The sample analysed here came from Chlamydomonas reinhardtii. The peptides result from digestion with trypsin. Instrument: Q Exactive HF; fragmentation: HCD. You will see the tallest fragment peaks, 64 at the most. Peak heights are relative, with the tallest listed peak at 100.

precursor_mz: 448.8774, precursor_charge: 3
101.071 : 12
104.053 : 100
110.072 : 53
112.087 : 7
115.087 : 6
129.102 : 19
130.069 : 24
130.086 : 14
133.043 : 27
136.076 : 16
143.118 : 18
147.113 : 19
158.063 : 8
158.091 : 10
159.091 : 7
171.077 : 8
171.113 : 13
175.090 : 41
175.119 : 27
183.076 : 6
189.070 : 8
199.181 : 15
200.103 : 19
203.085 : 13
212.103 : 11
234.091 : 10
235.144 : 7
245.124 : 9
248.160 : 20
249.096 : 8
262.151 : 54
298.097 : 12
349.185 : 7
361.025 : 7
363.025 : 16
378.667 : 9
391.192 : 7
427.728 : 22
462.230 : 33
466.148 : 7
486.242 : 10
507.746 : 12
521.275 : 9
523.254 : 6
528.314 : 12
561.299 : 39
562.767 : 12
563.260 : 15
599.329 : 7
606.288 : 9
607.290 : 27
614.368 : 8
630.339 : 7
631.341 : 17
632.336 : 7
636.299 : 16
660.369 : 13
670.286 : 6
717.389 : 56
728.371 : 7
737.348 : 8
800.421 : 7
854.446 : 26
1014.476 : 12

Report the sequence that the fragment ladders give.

Precursor neutral mass is 1343.610 Da (m/z 448.8774, charge state 3+).

Reading from the C-terminal end, the y series starts at water plus a proton (19.018):
y1 175.119: +156.101 = R
y2 262.151: +87.032 = S
y3 391.192: +129.041 = E
y4 462.230: +71.038 = A
y5 561.299: +99.069 = V
y6 660.369: +99.070 = V
y7 717.389: +57.020 = G
y8 854.446: +137.057 = H
y9 1014.476: +160.030 = C(+57.02)
MH+ minus the last y ion: 330.14 = residues left unassigned

So far the sequence reads <gap 330.14>C[+57.0215]HGVVAESR, with masses in place of the unread parts.

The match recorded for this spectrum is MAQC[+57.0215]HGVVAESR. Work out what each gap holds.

MAQ weighs 330.136, for the gap of 330.14.
Peptide mass: 1343.607 Da (calculated).

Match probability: 99%
Assigned peaks: [(101.071, "immonium Q"), (104.053, "immonium M"), (110.072, "immonium H"), (112.087, "immonium R-NH3"), (133.043, "immonium C(cam)"), (143.118, "internal-VA-CO"), (158.091, "y1-NH3+"), (171.113, "internal-VA"), (175.090, "a2+"), (175.119, "y1+"), (200.103, "internal-AQ"), (203.085, "b2+"), (245.124, "y2-NH3+"), (262.151, "y2+"), (298.097, "internal-C[+57.0215]H"), (391.192, "y3+"), (427.728, "y8++"), (462.230, "y4+"), (507.746, "y9++"), (561.299, "y5+"), (562.767, "y10-H2O++"), (563.260, "y10-NH3++"), (607.290, "y11++"), (660.369, "y6+"), (717.389, "y7+"), (854.446, "y8+"), (1014.476, "y9+")]